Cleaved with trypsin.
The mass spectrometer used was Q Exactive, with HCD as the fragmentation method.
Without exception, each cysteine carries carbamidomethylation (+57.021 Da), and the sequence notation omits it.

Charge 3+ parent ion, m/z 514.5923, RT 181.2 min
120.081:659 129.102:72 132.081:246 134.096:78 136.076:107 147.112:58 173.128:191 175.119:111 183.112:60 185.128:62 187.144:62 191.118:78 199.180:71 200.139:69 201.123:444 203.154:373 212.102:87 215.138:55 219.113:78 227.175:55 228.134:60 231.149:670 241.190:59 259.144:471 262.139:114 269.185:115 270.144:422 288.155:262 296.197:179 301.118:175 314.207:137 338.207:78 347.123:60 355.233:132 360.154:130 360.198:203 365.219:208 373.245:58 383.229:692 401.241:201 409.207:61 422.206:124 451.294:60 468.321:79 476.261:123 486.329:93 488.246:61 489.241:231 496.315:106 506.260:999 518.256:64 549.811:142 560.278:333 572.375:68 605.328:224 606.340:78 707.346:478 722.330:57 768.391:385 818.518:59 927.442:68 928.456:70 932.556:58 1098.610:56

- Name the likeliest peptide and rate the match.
  #1 SSLAFDTIFAEGQR (almost certain, 98%)

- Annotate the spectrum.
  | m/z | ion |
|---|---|
| 120.081 | imm F |
| 175.119 | y1 |
| 270.144 | b3-18 |
| 288.155 | b3 |
| 360.198 | y3 |
| 488.246 | b5-18 |
| 489.241 | y4 |
| 506.260 | b5 |
| 560.278 | y5 |
| 707.346 | y6 |
| 722.330 | b7 |

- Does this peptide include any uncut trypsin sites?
  No missed cleavages.

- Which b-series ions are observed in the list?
  b3, b5 and b7.

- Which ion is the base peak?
  The signal at m/z 506.260 is annotated b5: the first 5 residues (SSLAF), charge 1+.

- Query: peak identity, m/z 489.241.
  Ion y4 is the peak at m/z 489.241: the last 4 residues (EGQR), charge 1+.